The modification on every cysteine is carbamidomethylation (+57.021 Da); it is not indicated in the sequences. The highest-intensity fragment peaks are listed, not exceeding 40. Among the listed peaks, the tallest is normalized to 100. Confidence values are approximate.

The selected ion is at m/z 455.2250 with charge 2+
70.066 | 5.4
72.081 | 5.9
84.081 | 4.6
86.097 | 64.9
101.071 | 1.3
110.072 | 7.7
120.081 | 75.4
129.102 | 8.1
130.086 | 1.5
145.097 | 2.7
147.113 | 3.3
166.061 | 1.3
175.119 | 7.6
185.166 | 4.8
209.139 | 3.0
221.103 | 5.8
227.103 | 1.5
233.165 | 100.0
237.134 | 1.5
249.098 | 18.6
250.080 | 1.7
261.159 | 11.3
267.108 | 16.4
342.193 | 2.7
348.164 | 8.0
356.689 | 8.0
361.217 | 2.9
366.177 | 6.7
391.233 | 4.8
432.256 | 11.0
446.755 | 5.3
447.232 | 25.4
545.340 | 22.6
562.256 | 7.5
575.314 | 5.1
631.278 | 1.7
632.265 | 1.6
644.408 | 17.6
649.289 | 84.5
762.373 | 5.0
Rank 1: FISDSNAR (99%)
Calculated monoisotopic mass: 908.4352 Da | Share of listed intensity explained: 67% | Protein match: ATP synthase subunit d, mitochondrial (100120253, A0A7M6UVL4) | Protein positions: 103-110 | Protein's organism: Nasonia vitripennis | Residues the ladder does not order: S5-A7
Explained peaks:
a2: 233.165
y6: 649.289
immonium F: 120.081
immonium L/I: 86.097
y4: 447.232
b2: 261.159
y1: 175.119
y5: 562.256
y7: 762.373
y6-18: 631.278
y6-17: 632.265
Likely interfering peptide: EHVLAVSR/2 at m/z 455.76, with b2 267.108, y3 361.217, b3 366.177, y4 432.256, y5 545.340, y6 644.408

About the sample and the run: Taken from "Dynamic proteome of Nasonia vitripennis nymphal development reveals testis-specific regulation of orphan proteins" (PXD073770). The biological source of the sample is Nasonia vitripennis. Proteins were subjected to digestion with trypsin. The mass spectrometer was Q Exactive HF.